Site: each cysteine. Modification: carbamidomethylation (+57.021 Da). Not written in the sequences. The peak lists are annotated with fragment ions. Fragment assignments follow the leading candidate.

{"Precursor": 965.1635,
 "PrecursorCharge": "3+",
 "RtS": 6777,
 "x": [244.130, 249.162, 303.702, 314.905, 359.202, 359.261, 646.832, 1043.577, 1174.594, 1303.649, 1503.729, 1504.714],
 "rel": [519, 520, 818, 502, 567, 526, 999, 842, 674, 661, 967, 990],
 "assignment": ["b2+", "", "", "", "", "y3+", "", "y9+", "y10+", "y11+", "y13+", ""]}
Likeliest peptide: KDEIALEVQHQVAEEMSTYGYIIVK 60%

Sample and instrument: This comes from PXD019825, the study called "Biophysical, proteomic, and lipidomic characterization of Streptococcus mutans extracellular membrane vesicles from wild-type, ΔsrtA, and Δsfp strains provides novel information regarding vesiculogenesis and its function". The sample originates from Streptococcus mutans serotype C. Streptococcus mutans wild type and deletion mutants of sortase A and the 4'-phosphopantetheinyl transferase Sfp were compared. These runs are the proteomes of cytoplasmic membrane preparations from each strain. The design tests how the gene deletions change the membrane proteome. Conditions of this sample: material: cytoplasmic membrane; medium: Terleckyj defined medium; genotype: srtA deletion. Cleavage enzyme: trypsin. Instrument | Q Exactive HF.